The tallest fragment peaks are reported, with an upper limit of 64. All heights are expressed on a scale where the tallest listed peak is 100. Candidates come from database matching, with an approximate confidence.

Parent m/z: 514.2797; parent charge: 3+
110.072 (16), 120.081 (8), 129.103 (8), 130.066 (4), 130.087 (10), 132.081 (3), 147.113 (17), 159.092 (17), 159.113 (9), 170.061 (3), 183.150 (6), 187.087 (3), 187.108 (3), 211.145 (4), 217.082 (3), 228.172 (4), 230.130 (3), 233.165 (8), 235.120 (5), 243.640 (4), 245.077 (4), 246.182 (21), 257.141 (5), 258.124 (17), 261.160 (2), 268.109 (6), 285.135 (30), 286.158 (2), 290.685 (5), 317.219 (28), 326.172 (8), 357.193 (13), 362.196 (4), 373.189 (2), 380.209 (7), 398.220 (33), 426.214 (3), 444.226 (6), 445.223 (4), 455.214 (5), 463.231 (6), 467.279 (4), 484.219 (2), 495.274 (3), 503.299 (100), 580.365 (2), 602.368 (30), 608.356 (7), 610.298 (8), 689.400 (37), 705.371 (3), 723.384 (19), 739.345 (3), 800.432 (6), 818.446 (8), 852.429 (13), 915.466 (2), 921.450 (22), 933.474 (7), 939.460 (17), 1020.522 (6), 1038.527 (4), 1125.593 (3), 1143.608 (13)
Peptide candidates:
  LFHPLDQ(deam)SVWAVK (confidence 0.99)
Calculated monoisotopic mass: 1539.8086 Da
Share of listed intensity explained: 93%
Protein: Oxysterol-binding protein-related protein 5 (OSBPL5, Q9H0X9)
Protein's organism: Homo sapiens
Precursor neutral mass: 1539.817 Da
Assigned peaks:
imm(H): 110.072
imm(F): 120.081
y1-H2O: 129.103
y1-NH3: 130.087
y1: 147.113
imm(W): 159.092
y3^2+: 159.113
PL-CO internal: 183.150
SV internal: 187.108
PL internal: 211.145
Q(deam)S internal: 217.082
y2-H2O: 228.172
WA-CO internal: 230.130
a2: 233.165
HP internal: 235.120
y4-NH3^2+: 243.640
DQ(deam) internal: 245.077
y2: 246.182
FH-CO internal: 257.141
WA internal: 258.124
b2: 261.160
FH internal: 285.135
VW internal: 286.158
y3: 317.219
PLD internal: 326.172
VWA internal: 357.193
b6^2+: 362.196
SVW internal: 373.189
b3-H2O: 380.209
b3: 398.220
SVWA internal: 444.226
PLDQ(deam) internal: 455.214
HPLD internal: 463.231
a4: 467.279
b4: 495.274
y4: 503.299
a5: 580.365
y5: 602.368
b5: 608.356
y6: 689.400
b6-H2O: 705.371
b6: 723.384
y7-H2O: 800.432
y7: 818.446
b7: 852.429
y8-H2O: 915.466
b8-H2O: 921.450
y8: 933.474
b8: 939.460
b9-H2O: 1020.522
b9: 1038.527
y10-H2O: 1125.593
y10: 1143.608

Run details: Taxon: Homo sapiens. Proteins were proteolysed with trypsin. The fragments were produced by HCD.